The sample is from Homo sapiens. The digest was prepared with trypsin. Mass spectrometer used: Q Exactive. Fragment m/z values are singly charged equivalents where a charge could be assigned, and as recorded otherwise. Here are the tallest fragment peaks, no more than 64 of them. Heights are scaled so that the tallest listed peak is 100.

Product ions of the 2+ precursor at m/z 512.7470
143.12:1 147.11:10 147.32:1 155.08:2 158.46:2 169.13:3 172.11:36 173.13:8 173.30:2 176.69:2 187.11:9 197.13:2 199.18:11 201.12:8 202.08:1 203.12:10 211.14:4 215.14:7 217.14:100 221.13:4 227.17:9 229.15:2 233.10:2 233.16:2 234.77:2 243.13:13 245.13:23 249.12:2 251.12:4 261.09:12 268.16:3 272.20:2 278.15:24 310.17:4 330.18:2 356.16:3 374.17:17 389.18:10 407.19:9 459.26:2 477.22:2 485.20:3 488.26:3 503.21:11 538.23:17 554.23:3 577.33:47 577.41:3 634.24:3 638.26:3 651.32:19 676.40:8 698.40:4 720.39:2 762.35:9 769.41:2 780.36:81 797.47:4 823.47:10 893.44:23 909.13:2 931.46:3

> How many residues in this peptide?
Number of residues: 8.

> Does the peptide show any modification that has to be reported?
No.

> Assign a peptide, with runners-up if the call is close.
1. MIEIMEMK (99%)

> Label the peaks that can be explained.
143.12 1 ?
147.11 10 y1
147.32 1 ?
155.08 2 ?
158.46 2 ?
169.13 3 ?
172.11 36 ?
173.13 8 ?
173.30 2 ?
176.69 2 ?
187.11 9 ?
197.13 2 ?
199.18 11 ?
201.12 8 ?
202.08 1 ?
203.12 10 ?
211.14 4 ?
215.14 7 int. IE-CO
217.14 100 a2
221.13 4 ?
227.17 9 ?
229.15 2 ?
233.10 2 int. ME-CO
233.16 2 ?
234.77 2 ?
243.13 13 int. IE
245.13 23 b2
249.12 2 ?
251.12 4 ?
261.09 12 int. ME
268.16 3 ?
272.20 2 ?
278.15 24 y2
310.17 4 ?
330.18 2 ?
356.16 3 b3-H2O
374.17 17 b3
389.18 10 y3-H2O
407.19 9 y3
459.26 2 ?
477.22 2 ?
485.20 3 ?
488.26 3 ?
503.21 11 int. EIME
538.23 17 y4
554.23 3 ?
577.33 47 ?
577.41 3 ?
634.24 3 ?
638.26 3 ?
651.32 19 y5
676.40 8 ?
698.40 4 ?
720.39 2 ?
762.35 9 y6-H2O
769.41 2 ?
780.36 81 y6
797.47 4 ?
823.47 10 ?
893.44 23 y7
909.13 2 ?
931.46 3 ?

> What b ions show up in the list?
b2 and b3.